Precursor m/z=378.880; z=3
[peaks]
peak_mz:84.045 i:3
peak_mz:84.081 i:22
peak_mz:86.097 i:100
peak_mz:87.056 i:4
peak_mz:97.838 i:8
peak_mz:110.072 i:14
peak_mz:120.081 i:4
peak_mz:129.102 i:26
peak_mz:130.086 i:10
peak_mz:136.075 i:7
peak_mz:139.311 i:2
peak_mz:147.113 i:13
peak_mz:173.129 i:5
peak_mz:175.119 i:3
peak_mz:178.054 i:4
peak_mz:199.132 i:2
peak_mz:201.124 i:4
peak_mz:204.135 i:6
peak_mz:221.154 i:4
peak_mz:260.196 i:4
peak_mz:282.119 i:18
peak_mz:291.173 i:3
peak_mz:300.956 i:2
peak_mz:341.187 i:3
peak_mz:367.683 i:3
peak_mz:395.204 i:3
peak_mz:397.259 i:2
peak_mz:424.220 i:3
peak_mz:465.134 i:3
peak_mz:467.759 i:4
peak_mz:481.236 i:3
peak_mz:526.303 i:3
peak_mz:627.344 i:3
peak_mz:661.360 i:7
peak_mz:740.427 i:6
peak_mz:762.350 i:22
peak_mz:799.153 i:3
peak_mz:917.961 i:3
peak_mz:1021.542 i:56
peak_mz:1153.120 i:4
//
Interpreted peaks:
m/z 147.113: y1 +K
m/z 260.196: y2 +L
m/z 397.259: y3 +H
m/z 199.132: y3²⁺
m/z 526.303: y4 +E
m/z 627.344: y5 +T
m/z 740.427: y6 +L
m/z 467.759: y7²⁺ +H[Carbamidomethyl]
m/z 1021.542: y8 +S
m/z 341.187: y8³⁺
m/z 201.124: b2 +IS
m/z 395.204: b3 +H[Carbamidomethyl]
m/z 129.102: y1-H2O
m/z 130.086: y1-NH3
m/z 173.129: a2
m/z 282.119: int(SH[Carbamidomethyl])
m/z 84.045: Imm-E-H2O
m/z 84.081: Imm-K-NH3
m/z 86.097: Imm-L/I
m/z 110.072: Imm-H
Suggested sequence: ISH[Carbamidomethyl]LTEHLK (confidence 90%)
PTMs: carbamidomethylation on H3
Calculated monoisotopic mass: 1133.6193 Da
Intensity explained: 76%
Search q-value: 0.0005
Precursor neutral mass: 1133.618 Da

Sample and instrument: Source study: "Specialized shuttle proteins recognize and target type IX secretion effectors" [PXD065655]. The sample was sourced from Flavobacterium johnsoniae. The study asks which PorP/SprF-like shuttle proteins recognize Type B C-terminal domains (CTDs) of type IX secretion substrates in Flavobacterium johnsoniae. Strains producing sfGFP fused to various CTDs, or periplasmic sfGFP as a control, were cross-linked and anti-GFP pull-downs were analysed by label-free quantitative proteomics, with three biological replicates each injected three times. Conditions of this sample: strain: CJ1827 (streptomycin-resistant derivative of ATCC 17061); material: cell lysate; medium: Casitone Yeast Extract (CYE); extract: anti-GFP co-immunoprecipitation after DSSO cross-linking. Protease for the digest: trypsin. Spectra from Q Exactive Plus. Charge deconvolution was applied to those fragments whose charge was readable.